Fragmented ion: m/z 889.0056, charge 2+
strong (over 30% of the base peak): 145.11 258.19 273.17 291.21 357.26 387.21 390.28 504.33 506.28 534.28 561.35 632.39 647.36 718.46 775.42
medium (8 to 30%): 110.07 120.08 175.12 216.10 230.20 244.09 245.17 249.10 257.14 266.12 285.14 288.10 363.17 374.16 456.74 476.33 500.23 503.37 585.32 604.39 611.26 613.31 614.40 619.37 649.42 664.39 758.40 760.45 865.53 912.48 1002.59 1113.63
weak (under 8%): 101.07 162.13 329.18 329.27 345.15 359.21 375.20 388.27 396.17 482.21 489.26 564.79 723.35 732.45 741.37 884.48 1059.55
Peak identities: {"y1 +K[+144.1021]": 291.21, "y2 +V": 390.28, "y3 +I": 503.37, "y5 +SQ": 718.46, "y6 +F": 865.53, "y7 +H": 1002.59, "b1 +[+144.1021]-Q": 273.17, "b2 +N": 387.21, "b3 +F": 534.28, "b4 +I": 647.36, "b5 +Q": 775.42, "b6 +H": 912.48, "b6^2": 456.74, "b7 +F": 1059.55, "y4-NH3": 614.40, "b5-NH3": 758.40, "b8-H2O^2": 564.79, "a1": 245.17, "a2": 359.21, "a3": 506.28, "a4": 619.37, "a6": 884.48, "int SQ": 216.10, "int HF-CO": 257.14, "int QH": 266.12, "int HF": 285.14, "int SQI": 329.18, "int FSQ-H2O": 345.15, "int FSQ": 363.17, "int NFI": 375.20, "int QHFS": 500.23, "immonium Q": 101.07, "immonium H": 110.07, "immonium F": 120.08, "cleaved tag": 145.11}
What it could be: {"[+144.1021]-QNFIQHFSQIVK[+144.1021]": "firm, 99%"}
Molecular formula: C77[13C]6H129N21[15N]2O20 | Error: +2.3 ppm | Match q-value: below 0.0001 | Protein match: Farnesyl pyrophosphate synthase (Fdps, Q920E5) | Residues: 15-26

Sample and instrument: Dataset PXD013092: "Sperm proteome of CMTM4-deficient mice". The sample was taken from Mus musculus. Sample details: material: sperm; itraq mix: Cmtm4 knockout and wild type. The proteins underwent trypsin digestion. Mass spectrometer used: Q Exactive.